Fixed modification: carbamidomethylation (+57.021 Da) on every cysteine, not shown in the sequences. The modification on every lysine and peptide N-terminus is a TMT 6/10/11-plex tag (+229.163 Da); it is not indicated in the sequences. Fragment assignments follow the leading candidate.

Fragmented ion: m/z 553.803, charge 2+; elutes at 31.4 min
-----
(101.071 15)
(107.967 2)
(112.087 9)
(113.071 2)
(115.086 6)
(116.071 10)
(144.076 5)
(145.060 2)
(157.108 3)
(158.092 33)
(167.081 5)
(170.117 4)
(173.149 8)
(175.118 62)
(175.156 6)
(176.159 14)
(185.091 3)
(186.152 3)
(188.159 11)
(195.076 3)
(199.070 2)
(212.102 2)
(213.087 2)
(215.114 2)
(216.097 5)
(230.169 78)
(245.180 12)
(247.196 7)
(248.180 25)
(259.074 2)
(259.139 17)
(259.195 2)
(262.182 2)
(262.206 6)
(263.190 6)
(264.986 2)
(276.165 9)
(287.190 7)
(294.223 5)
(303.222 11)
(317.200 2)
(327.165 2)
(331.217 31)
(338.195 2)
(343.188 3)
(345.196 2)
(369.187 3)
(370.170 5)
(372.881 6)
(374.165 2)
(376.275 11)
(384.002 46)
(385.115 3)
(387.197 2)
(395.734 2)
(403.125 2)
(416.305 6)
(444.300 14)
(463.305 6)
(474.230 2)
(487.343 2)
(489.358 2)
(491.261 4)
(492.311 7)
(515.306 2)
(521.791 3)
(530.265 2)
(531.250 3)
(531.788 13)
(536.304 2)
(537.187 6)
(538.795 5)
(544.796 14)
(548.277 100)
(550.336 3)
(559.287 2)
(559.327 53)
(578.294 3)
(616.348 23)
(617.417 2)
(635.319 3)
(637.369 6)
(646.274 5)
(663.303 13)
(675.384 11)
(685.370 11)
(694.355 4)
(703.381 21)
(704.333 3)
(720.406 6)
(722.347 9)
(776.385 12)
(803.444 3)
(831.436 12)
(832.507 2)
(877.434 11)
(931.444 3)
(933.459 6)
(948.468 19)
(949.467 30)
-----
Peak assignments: 175.118 -> y1; 276.165 -> y2; 491.261 -> y4; 548.277 -> y5; 663.303 -> y6; 776.385 -> y7; 331.217 -> b1; 444.300 -> b2; 559.327 -> b3; 616.348 -> b4; 703.381 -> b5; 831.436 -> b6; 157.108 -> y1-H2O; 158.092 -> y1-NH3; 259.139 -> y2-NH3; 387.197 -> y3-NH3; 474.230 -> y4-NH3; 530.265 -> y5-H2O; 531.250 -> y5-NH3; 646.274 -> y6-NH3; 685.370 -> b5-H2O; 303.222 -> a1; 416.305 -> a2; 675.384 -> a5; 803.444 -> a6; 544.796 -> parent-H2O(2+); 145.060 -> internal GS; 216.097 -> internal SQ; 374.165 -> internal GSQT; 101.071 -> Imm-Q; 112.087 -> Imm-R-NH3; 230.169 -> whole tag
Match: TIDGSQTR
Certainty: 0.99
Modified residues: only the fixed ones
Molecular formula: C42[13C]4H80N13[15N]O17
Calculated monoisotopic mass: 1105.5930 Da
Explained intensity: 59%
Cleavages seen: 7 of 7
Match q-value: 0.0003
Source protein: E3 ubiquitin-protein ligase UHRF2 (Uhrf2, Q7TMI3)
Position in protein: 7-14
Taxon: Mus musculus
Neutral mass: 1105.591 Da

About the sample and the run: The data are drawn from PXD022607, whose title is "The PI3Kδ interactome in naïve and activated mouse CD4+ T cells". The sample derives from Mus musculus. Proteins were digested with trypsin. MS instrument: Q Exactive Plus | fragmentation: HCD.